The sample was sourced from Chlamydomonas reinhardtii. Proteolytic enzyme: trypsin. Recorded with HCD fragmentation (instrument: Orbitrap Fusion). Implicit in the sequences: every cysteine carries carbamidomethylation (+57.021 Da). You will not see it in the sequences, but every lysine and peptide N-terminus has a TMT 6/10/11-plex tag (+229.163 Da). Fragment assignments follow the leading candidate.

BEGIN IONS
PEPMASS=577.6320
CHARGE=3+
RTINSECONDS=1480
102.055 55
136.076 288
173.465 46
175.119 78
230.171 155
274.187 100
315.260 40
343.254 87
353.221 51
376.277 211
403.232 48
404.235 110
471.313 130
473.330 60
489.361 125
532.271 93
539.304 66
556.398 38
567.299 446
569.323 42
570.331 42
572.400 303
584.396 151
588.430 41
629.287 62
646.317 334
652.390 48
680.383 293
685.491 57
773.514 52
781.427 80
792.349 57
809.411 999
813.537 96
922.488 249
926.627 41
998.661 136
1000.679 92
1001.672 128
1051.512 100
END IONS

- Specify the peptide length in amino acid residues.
  Residue count: 12.

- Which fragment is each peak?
  175.119 is y1 +R | 274.187 is y2 +V | 403.232 is y3 +E | 532.271 is y4 +E | 646.317 is y5 +N | 1051.512 is y8 +EIY | 404.235 is b2 +SS | 567.299 is b3 +Y | 680.383 is b4 +L | 809.411 is b5 +E | 629.287 is y5-NH3 | 792.349 is y6-NH3 | 539.304 is a3 | 652.390 is a4 | 781.427 is a5 | 102.055 is imm. E | 136.076 is imm. Y | 230.171 is cleaved tag

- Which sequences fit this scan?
  SSYLEIYNEEVR 0.99